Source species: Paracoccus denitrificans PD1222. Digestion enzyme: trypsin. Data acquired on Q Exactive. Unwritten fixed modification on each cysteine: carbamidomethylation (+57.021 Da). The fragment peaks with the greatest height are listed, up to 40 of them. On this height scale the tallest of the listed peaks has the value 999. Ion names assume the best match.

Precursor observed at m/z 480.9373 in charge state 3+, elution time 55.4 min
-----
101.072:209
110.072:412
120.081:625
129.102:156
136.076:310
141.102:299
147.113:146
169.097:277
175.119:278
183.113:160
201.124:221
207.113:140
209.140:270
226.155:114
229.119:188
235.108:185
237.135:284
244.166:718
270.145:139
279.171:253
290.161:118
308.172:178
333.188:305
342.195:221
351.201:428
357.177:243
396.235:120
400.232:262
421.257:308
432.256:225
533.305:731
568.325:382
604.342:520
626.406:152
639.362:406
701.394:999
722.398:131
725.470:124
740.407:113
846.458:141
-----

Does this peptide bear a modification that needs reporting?
No, there is none to report.

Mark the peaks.
175.119 (y1+); 333.188 (y3+); 432.256 (y4+); 533.305 (y5+); 604.342 (y6+); 701.394 (y7+); 351.201 (y7++); 237.135 (b2+); 308.172 (b3+); 421.257 (b4+); 568.325 (b5+); 639.362 (b6+); 740.407 (b7+); 342.195 (y7-H2O++); 290.161 (b3-H2O+); 722.398 (b7-H2O+); 209.140 (a2+); 141.102 (internal PA-CO); 169.097 (internal PA); 183.113 (internal TV-H2O); 201.124 (internal TV); 270.145 (internal ATP); 110.072 (imm(H)); 120.081 (imm(F))

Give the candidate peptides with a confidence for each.
- HVALFATPATVASR [0.99]

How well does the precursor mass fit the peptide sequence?
Calc. m/z 480.9368, error +1.1 ppm.

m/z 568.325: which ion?
The peak at m/z 568.325 is the ion b5+, which here means the first 5 residues (HVALF), charge 1+.

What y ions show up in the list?
y1, y3, y4, y5, y6 and y7.

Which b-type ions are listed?
b2, b3, b4, b5, b6 and b7.